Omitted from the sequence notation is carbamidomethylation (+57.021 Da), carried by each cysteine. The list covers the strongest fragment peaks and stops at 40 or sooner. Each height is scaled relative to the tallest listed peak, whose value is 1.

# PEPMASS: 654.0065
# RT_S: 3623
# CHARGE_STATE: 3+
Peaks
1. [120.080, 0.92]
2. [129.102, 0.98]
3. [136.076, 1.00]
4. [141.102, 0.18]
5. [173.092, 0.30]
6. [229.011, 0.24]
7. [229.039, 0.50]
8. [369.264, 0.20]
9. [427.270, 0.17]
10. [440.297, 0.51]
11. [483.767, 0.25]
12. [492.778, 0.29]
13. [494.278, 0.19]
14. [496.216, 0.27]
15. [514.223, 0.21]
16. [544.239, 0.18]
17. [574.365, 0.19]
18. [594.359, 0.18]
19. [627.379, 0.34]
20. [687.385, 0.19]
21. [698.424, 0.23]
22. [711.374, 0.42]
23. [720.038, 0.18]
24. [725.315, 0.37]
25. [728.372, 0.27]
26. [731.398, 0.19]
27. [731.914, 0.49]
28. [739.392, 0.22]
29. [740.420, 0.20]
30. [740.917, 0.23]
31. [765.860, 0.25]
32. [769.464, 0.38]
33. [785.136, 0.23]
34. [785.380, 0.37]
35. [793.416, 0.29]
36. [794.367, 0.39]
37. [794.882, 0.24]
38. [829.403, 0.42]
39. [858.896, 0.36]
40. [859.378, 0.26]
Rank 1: KVQASLAANTFTITGHAET - very likely, 90%
Theoretical neutral mass: 1959.0062 Da | Error: -4.3 ppm | Backbone bonds with an ion: 8 of 18 | From protein: Transcription factor BTF3 (BTF3, P20290) | Residues: 122-140 | Organism: Homo sapiens | Precursor neutral mass: 1958.998 Da | Stretches of unproven order: K1-A4, S5-L6, N9-T10, I13-T14, G15-T19
Ion assignments: {"y5": 514.22, "y7": 728.37, "y8": 829.40, "b4": 427.27, "b6": 627.38, "b7": 698.42, "b8": 769.46, "b10++": 492.78, "y5-H2O": 496.22, "b10-H2O++": 483.77, "imm(F)": 120.08}

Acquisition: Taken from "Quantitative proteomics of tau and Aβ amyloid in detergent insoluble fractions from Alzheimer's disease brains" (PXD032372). Taxonomy: Homo sapiens. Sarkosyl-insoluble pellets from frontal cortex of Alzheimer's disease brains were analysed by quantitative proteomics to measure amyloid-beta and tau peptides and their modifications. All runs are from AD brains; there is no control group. Sample details: material: frontal cortex; clinical group: Alzheimer's disease. The enzyme used for digestion was Lys-N. Peptides were fragmented with HCD and the spectra were recorded on Orbitrap Eclipse.